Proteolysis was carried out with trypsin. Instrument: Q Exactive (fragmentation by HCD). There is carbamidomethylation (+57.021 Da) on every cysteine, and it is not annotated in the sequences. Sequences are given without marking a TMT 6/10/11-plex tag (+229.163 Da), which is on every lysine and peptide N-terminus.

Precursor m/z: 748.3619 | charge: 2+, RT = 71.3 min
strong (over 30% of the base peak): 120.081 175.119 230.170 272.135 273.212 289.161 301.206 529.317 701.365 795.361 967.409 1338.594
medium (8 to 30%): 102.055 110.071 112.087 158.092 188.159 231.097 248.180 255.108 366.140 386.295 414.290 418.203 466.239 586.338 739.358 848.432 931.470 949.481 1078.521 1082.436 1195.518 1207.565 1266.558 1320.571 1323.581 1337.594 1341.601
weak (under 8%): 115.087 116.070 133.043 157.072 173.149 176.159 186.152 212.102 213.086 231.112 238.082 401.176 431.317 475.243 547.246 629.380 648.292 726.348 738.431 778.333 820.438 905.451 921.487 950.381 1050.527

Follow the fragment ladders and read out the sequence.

Precursor m/z 748.3619 at 2+ works out to 1494.709 Da neutral mass.

y ions: C-terminus first, starting mass water plus a proton (19.018):
y1 175.119: +156.101 = R
y2 289.161: +114.042 = N
y3 418.203: +129.042 = E
y4 547.246: +129.043 = E
y5 648.292: +101.046 = T
y6 795.361: +147.069 = F
y8 967.409: +172.048 = possibly D + G (order not shown)
y9 1082.436: +115.027 = D
y10 1195.518: +113.082 = L/I
Last y ion to whole peptide (MH+): 300.20 = A with the terminal +229.16

Beginning at a proton (1.007), read the b ions from the N-terminus:
b1 301.206: +300.199 = A with the terminal +229.16
b2 414.290: +113.084 = L/I
b3 529.317: +115.027 = D
b4 586.338: +57.021 = G
b5 701.365: +115.027 = D
b6 848.432: +147.067 = F
b7 949.481: +101.049 = T
b8 1078.521: +129.040 = E
b9 1207.565: +129.044 = E
The gap from the last b ion to the whole peptide (MH+, less water) is 270.14, which corresponds to possibly N + R (order not shown)

Record: peptide ALDGDFTEENR, matched; mass 1494.715 Da, calculated. Note that the steps do not separate L from I.

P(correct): 99%
Labelled peaks: 102.055 = imm E, 112.087 = imm R-NH3, 120.081 = imm F, 158.092 = y1-NH3, 175.119 = y1, 213.086 = int(TE-H2O), 230.170 = intact tag, 231.097 = int(TE), 272.135 = y2-NH3, 273.212 = a1, 289.161 = y2, 301.206 = b1, 386.295 = a2, 401.176 = y3-NH3, 414.290 = b2, 418.203 = y3, 529.317 = b3, 547.246 = y4, 586.338 = b4, 648.292 = y5, 701.365 = b5, 739.358 = parent-H2O++, 778.333 = y6-NH3, 795.361 = y6, 820.438 = a6, 848.432 = b6, 921.487 = a7, 931.470 = b7-H2O, 949.481 = b7, 950.381 = y8-NH3, 967.409 = y8, 1050.527 = a8, 1078.521 = b8, 1082.436 = y9, 1195.518 = y10, 1207.565 = b9